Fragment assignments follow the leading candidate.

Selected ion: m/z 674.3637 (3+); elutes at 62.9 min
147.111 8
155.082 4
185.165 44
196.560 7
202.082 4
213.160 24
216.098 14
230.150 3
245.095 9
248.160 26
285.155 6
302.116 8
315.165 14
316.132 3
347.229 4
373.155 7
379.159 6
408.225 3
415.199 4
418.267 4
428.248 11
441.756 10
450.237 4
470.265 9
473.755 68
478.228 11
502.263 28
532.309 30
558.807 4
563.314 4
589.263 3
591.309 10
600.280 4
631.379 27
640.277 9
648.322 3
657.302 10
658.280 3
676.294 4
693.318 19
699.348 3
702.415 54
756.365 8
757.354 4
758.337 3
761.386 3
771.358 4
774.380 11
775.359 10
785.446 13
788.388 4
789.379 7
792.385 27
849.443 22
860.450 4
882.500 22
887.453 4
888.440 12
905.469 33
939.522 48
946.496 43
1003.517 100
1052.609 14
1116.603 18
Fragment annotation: y(1) +K at 147.111 | y(2) +T at 248.160 | y(3) +V at 347.229 | y(4) +A at 418.267 | y(5) +N at 532.309 | y(6) +V at 631.379 | y(7) +A at 702.415 | y(8) +M(+15.99) at 849.443 | y(9) +P at 946.496 | y(9)^2+ at 473.755 | y(10) +G at 1003.517 | y(10)^2+ at 502.263 | y(11) +L at 1116.603 | y(11)^2+ at 558.807 | b(2) +IV at 213.160 | b(4) +SQ at 428.248 | b(5) +Y at 591.309 | b(7) +SN at 792.385 | b(8) +L at 905.469 | y(2)-H2O at 230.150 | y(8)-CH4SO at 785.446 | y(9)-CH4SO at 882.500 | y(9)-CH4SO^2+ at 441.756 | y(10)-CH4SO at 939.522 | y(10)-CH4SO^2+ at 470.265 | y(11)-CH4SO at 1052.609 | b(7)-H2O at 774.380 | b(7)-NH3 at 775.359 | b(8)-H2O at 887.453 | b(8)-NH3 at 888.440 | a(2) at 185.165 | a(5) at 563.314 | internal-GP at 155.082 | internal-SN at 202.082 | internal-SQ at 216.098 | internal-PM(+15.99) at 245.095 | internal-AVN at 285.155 | internal-GPM(+15.99) at 302.116 | internal-VSQ at 315.165 | internal-PM(+15.99)A at 316.132 | internal-GPM(+15.99)A at 373.155 | internal-SQY at 379.159 | internal-LGPM(+15.99) at 415.199 | internal-VSQY at 478.228 | internal-PM(+15.99)AVNA at 600.280
ID: IVSQYSNLLGPM(+15.99)AVNAVTK, confident, 99%
PTMs: oxidation on M12
Calculated mass: 2020.0663 Da
Matched intensity: 89%
Protein: T-complex protein 1 subunit delta (SMACR_00605, A0A8S8ZHD3)

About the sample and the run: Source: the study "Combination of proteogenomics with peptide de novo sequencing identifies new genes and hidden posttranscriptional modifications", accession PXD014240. Sample species: Sordaria macrospora. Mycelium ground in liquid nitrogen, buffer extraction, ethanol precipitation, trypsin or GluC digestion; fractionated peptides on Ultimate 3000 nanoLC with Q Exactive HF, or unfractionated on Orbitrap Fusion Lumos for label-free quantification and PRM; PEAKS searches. The sample: strain: R19027 (wild type); genotype: wild type; genome: PRJNA391581; material: mycelium; time: 7 days; medium: BMM liquid medium; method: trypsin digestion, pH 8. The protein sample was treated with trypsin for digestion.